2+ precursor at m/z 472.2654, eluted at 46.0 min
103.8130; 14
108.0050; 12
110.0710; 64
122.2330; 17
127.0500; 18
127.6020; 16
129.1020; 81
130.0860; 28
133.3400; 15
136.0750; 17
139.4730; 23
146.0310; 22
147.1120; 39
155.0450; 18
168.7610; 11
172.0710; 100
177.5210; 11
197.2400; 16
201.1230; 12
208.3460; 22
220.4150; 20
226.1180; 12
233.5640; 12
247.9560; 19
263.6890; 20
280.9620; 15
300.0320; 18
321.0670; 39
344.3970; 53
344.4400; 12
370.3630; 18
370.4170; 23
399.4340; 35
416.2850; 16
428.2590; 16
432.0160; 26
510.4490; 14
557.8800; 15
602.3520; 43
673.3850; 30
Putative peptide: GNVAADGVIK [0.99]
Molecular formula: C40H70N12O14; Precursor error: +3.0 ppm; Share of listed intensity explained: 35%; Backbone bonds with an ion: 5 of 9; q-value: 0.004; Source protein: Elongation factor Ts (tsf, P0A6P3); Protein positions: 54-63; Precursor neutral mass: 942.516 Da; Order not fixed by the main ion series: G1-N2, A5-D6, G7-I9
Annotation: 129.1020: y1-H2O, 130.0860: y1-NH3, 147.1120: y1, 155.0450: b2-NH3, 172.0710: b2, 416.2850: y4, 602.3520: y6, 673.3850: y7

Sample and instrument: Sample conditions: material: cell-free expression reaction (PURE system); time: 16 h at 37 °C; extract: tryptic digest. The proteins underwent trypsin digestion. The peptides were measured on Q Exactive.